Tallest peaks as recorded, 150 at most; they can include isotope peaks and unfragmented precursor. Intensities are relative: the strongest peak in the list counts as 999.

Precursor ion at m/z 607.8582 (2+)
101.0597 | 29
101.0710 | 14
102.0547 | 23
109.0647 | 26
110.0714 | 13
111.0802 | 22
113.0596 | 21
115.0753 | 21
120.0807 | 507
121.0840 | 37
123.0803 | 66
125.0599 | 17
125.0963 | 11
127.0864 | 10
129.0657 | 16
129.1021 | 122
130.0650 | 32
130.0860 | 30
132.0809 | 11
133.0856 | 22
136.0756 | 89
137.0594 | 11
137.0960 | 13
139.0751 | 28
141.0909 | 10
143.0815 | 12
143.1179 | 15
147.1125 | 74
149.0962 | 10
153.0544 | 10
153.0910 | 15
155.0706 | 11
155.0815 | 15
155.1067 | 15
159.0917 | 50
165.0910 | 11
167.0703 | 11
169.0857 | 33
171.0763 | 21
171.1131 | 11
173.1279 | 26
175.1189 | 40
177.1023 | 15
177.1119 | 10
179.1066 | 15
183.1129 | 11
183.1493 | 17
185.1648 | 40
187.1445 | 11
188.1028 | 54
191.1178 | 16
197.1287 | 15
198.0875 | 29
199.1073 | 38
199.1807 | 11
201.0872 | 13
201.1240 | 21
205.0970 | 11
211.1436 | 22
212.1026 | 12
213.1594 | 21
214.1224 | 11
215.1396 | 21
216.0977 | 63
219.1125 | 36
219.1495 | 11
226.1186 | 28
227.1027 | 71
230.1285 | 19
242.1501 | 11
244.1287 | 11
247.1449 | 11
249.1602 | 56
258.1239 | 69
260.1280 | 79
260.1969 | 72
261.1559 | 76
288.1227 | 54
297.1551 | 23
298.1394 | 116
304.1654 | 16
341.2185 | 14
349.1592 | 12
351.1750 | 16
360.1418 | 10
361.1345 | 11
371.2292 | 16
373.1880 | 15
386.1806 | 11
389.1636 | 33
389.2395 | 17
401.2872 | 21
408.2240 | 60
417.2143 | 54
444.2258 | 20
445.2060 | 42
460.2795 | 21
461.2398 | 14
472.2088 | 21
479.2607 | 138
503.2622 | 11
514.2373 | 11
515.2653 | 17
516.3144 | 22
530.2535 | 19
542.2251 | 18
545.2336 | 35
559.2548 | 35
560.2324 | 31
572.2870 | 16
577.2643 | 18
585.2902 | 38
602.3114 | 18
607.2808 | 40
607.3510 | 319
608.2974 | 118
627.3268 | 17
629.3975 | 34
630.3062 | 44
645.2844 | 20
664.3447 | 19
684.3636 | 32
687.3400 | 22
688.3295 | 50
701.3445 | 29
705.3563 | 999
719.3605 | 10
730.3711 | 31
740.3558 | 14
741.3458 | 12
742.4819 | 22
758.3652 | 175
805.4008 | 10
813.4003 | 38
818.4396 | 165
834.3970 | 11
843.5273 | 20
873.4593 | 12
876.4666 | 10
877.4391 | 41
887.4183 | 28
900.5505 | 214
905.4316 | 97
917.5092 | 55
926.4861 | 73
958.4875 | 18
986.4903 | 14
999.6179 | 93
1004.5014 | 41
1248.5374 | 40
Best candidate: NTVGTLLDLLR
Probability correct: 90%
Mods: none
Calculated monoisotopic mass: 1213.7030 Da
Error: -1.0 ppm
Bonds covered: 8 of 10
Peak identities: 900.5505 y8; 298.1394 b3-NH3; 999.6179 y9; 216.0977 b2; 188.1028 a2; 175.1189 y1; 629.3975 y5; 198.0875 b2-H2O; 297.1551 b3-H2O; 516.3144 y4; 742.4819 y6; 401.2872 y3; 843.5273 y7

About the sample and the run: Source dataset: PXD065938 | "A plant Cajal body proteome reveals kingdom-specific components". The sample is from Nicotiana benthamiana. The protein sample was treated with trypsin for digestion. Fragment peaks have been charge-reduced to 1+ wherever their charge could be determined.